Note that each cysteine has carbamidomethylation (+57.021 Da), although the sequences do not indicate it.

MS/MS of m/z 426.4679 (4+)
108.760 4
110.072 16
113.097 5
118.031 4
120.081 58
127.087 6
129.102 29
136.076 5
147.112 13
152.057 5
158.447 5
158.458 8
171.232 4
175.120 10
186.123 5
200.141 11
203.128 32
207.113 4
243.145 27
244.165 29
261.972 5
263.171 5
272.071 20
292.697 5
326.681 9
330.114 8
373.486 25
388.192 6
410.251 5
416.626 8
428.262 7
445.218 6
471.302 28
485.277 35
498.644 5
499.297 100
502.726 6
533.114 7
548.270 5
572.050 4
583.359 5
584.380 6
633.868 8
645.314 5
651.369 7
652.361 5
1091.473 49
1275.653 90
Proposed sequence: ARISALSDNGEHFSAK
P(correct): 90%
Alternatives: none
Mods: none
Calculated mass: 1701.8434 Da
Cleavages seen: 7 of 15
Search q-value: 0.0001
Source protein: Lon protease (lon, P0A9M0)
Residues: 98-113
Protein's organism: Escherichia coli
Peak annotations: immonium H at 110.072; immonium F at 120.081; y1-H2O at 129.102; y1 at 147.112; y2-H2O at 200.141; y7^2 at 388.192; b4-H2O at 410.251; b4 at 428.262; y8^2 at 445.218; a5 at 471.302; b5 at 499.297; y9^2 at 502.726; y10 at 1091.473

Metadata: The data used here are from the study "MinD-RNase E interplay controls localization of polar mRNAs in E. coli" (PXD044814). Sample organism: Escherichia coli. Minicells purified and lysed; anti-GFP pull-down of MS2-GFP-bound mRNA-protein complexes; on-bead trypsin digestion, C18 stage tips; nano-UPLC (Easy-nLC1000) 240-min gradient on Q Exactive Plus, HCD; MaxQuant/Perseus analysis. The proteins had been digested by trypsin. MS used: Q Exactive Plus. The peak lists were processed by MaxQuant, which moves fragments of known charge to their 1+ m/z.